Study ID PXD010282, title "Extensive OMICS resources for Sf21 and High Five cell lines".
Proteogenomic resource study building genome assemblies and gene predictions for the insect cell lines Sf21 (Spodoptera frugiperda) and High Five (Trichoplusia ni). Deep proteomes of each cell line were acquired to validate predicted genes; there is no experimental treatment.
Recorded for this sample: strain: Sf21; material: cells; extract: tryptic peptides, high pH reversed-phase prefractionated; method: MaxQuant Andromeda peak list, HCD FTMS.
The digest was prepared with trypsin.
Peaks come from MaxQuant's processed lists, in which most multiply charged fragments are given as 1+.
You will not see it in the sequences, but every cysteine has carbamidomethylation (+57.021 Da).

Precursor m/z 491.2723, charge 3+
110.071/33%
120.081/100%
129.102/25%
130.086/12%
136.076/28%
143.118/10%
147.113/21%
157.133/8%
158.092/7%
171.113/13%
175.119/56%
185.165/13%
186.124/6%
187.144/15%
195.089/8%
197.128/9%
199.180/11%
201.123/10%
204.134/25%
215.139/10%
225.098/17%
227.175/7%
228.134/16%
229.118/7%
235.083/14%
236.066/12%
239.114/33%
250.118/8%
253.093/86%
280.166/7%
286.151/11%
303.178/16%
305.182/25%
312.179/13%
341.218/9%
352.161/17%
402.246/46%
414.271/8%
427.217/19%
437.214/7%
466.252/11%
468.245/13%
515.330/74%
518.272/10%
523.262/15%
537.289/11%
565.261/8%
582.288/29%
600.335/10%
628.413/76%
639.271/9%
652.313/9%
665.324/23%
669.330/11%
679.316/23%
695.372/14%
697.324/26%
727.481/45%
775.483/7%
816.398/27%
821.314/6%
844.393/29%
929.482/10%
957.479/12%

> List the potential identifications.
RPPGDSSFLLVQR
Est. probability: 0.99

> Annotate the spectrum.
120.081: immonium F, 628.413: y5+, 515.330: y4+, 175.119: y1+, 402.246: y3+, 844.393: b8+, 816.398: a8+, 697.324: b7+, 679.316: b7-H2O+, 303.178: y2+, 523.262: b5+, 957.479: b9+, 286.151: y2-NH3+, 669.330: a7+, 929.482: a9+, 341.218: internal-LVQ, 158.092: y1-NH3+, 775.483: y6+

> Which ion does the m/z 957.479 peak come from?
m/z 957.479 is assigned as b9+, that is, the first 9 residues (RPPGDSSFL), charge 1+.

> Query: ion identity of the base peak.
Ion: immonium F. m/z: 120.081. Corresponds to the immonium ion of phenylalanine.